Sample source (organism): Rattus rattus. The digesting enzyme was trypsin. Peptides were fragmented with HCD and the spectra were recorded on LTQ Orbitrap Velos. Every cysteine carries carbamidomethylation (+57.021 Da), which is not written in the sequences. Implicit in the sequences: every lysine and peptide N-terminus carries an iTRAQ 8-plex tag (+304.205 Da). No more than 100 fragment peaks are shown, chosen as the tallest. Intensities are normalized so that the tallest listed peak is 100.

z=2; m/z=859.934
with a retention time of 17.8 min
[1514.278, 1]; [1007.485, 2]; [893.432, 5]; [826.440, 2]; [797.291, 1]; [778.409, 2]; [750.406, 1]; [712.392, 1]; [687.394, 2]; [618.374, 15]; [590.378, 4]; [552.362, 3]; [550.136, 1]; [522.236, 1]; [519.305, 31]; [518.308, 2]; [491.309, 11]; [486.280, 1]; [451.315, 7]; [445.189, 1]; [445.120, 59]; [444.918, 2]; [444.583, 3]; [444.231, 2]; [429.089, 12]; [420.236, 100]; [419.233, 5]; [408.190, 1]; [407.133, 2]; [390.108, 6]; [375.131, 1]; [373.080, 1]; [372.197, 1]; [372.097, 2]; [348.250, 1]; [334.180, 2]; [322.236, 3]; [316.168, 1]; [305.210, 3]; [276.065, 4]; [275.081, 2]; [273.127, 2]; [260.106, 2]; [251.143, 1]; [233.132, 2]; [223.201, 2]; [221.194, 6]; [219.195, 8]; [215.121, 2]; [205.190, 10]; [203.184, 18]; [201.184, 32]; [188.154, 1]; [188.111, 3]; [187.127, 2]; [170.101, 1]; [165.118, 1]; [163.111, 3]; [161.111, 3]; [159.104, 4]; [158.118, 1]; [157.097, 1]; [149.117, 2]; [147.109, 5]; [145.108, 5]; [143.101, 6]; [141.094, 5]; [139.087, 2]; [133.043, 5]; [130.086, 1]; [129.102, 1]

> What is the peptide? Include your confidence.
{"DVVCDNCTK": "99%"}

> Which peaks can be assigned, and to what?
420.236 (b1); 519.305 (b2); 618.374 (b3); 491.309 (a2); 451.315 (y1); 390.108 (int CDN); 893.432 (b5); 133.043 (imm(C(cam))); 590.378 (a3); 276.065 (int CD); 305.210 (cleaved tag); 552.362 (y2); 275.081 (int NC); 778.409 (b4); 1007.485 (b6); 826.440 (y4); 260.106 (int VC); 712.392 (y3); 375.131 (int VCD); 750.406 (a4); 550.136 (int CDNC)

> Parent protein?
Ubiquitin carboxyl-terminal hydrolase 30 (Usp30, D3ZPG5, Rattus norvegicus), residues 281 to 289.